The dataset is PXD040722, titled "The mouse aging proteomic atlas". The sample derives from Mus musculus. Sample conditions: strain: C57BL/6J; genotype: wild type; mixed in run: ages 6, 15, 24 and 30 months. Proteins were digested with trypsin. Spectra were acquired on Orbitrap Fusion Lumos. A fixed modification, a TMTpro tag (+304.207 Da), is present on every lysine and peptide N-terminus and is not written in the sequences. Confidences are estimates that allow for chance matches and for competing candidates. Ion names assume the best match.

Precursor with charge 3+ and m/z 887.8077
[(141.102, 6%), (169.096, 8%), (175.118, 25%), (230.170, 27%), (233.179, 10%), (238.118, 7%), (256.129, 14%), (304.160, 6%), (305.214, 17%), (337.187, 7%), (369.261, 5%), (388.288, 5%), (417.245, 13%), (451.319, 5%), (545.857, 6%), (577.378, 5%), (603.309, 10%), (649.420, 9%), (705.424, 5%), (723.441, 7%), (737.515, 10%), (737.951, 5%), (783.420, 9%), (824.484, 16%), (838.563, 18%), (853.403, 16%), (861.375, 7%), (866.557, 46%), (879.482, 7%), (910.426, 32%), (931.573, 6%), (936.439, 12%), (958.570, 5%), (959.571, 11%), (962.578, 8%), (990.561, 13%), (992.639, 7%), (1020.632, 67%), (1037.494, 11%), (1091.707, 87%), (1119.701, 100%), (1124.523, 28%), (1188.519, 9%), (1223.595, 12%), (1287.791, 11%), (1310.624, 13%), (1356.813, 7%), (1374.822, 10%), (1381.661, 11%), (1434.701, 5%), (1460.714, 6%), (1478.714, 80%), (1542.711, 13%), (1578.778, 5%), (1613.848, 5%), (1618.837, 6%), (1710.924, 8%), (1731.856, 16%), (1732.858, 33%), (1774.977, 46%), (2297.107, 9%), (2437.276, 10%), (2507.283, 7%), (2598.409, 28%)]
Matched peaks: 175.12 = y1 | 304.16 = y2 | 417.25 = y3 | 603.31 = y5 | 853.40 = y7 | 1188.52 = y10 | 1542.71 = y14 | 737.52 = b1 | 369.26 = b1^2 | 866.56 = b2 | 1020.63 = b4 | 1119.70 = b5 | 1287.79 = b7 | 1374.82 = b8 | 936.44 = y8-CH4SO | 1037.49 = y9-CH4SO | 1124.52 = y10-CH4SO | 1223.60 = y11-CH4SO | 1310.62 = y12-CH4SO | 1381.66 = y13-CH4SO | 1478.71 = y14-CH4SO | 1731.86 = y17-CH4SO | 1356.81 = b8-H2O | 838.56 = a2 | 992.64 = a4 | 1091.71 = a5 | 238.12 = PAS-H2O internal | 256.13 = PAS internal | 305.21 = intact tag
Proposed peptides: {"KEPGVPASVSTM[Oxidation]SYGELER": "almost certain"}
Modified residues: oxidation on M12 | Precursor error: +1.4 ppm | Bond coverage: 12 of 18 | Measured neutral mass: 2660.401 Da | Order not shown by the fragments: P3-G4, P6-A7, S10-M12, S13-Y14, G15-E16